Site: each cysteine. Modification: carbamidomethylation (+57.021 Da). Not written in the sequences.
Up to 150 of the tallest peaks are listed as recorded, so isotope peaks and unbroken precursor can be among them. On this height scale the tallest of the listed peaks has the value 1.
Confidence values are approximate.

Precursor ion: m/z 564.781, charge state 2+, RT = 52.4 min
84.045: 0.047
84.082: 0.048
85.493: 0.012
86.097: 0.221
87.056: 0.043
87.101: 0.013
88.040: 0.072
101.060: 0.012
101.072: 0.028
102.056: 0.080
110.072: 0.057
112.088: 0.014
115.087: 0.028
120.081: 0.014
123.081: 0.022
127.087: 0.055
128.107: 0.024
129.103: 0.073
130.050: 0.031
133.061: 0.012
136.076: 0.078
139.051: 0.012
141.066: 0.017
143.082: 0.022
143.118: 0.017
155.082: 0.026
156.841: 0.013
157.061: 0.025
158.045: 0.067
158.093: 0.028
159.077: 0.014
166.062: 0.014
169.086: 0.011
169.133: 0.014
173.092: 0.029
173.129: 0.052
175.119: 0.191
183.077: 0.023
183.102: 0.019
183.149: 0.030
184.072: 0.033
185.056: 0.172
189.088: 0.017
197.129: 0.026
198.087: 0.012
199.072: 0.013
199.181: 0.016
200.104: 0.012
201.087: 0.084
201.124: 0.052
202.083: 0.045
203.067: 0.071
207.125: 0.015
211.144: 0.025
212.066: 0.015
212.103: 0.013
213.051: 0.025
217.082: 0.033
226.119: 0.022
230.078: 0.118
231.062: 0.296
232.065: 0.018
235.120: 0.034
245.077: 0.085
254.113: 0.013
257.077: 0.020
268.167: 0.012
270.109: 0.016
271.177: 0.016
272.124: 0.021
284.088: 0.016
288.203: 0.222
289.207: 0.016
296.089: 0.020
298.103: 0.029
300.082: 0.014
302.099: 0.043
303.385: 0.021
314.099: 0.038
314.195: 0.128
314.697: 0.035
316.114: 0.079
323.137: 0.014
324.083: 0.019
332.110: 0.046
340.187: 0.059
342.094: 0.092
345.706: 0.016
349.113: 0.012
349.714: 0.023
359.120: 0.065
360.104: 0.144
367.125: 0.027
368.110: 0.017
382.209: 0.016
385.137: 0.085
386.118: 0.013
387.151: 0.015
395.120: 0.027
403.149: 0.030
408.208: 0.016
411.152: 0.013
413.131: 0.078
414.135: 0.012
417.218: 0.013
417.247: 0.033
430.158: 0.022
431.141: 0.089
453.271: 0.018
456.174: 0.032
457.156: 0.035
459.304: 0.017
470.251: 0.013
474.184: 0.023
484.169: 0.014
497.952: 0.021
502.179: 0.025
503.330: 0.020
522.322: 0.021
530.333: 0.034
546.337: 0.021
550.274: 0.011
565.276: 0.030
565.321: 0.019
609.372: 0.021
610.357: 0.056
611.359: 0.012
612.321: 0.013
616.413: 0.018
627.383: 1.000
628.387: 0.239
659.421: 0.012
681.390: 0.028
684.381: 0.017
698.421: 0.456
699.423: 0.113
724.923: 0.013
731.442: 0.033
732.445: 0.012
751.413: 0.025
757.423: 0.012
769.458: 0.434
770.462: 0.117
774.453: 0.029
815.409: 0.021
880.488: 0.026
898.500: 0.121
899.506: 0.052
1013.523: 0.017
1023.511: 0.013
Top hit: N[+0.9840]DEAAPLELR [secure, 99%]
Modifications: deamidation on N1 | Chemical formula: C47H77N13O19 | Theoretical neutral mass: 1127.5459 Da | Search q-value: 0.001 | Order taken from the database: none
Assigned peaks:
175.119,y1
288.203,y2
417.247,y3
530.333,y4
627.383,y5
314.195,y5²⁺
698.421,y6
349.714,y6²⁺
769.458,y7
898.500,y8
1013.523,y9
231.062,b2
360.104,b3
431.141,b4
502.179,b5
158.093,y1-NH3
271.177,y2-NH3
609.372,y5-H2O
610.357,y5-NH3
681.390,y6-NH3
880.488,y8-H2O
213.051,b2-H2O
342.094,b3-H2O
413.131,b4-H2O
484.169,b5-H2O
88.040,a1
203.067,a2
332.110,a3
403.149,a4
474.184,a5
115.087,internal-AA-CO
143.082,internal-AA
173.092,internal-EA-CO
183.077,internal-EA-H2O
183.149,internal-PL-CO
201.087,internal-EA
211.144,internal-PL
217.082,internal-DE-CO
245.077,internal-DE
254.113,internal-EAA-H2O
272.124,internal-EAA
298.103,internal-DEA-H2O
316.114,internal-DEA
340.187,internal-PLE
387.151,internal-DEAA
453.271,internal-PLEL
84.045,imm. E-H2O
86.097,imm. L/I
102.056,imm. E
112.088,imm. R-NH3
87.101,imm. L/I 13C
232.065,b2 13C
289.207,y2 13C
314.697,y5²⁺ 13C
414.135,b4-H2O 13C
611.359,y5-NH3 13C
628.387,y5 13C
699.423,y6 13C
770.462,y7 13C
899.506,y8 13C

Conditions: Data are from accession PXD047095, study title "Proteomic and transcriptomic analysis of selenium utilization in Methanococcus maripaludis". The sample derives from Methanococcus maripaludis. Recorded for this sample: strain: JJ (DSM 2067); genome: CP026606; material: cells; medium: McSe medium. Proteins were cut into peptides with trypsin. The instrument in this experiment was Q Exactive; ions were fragmented by HCD.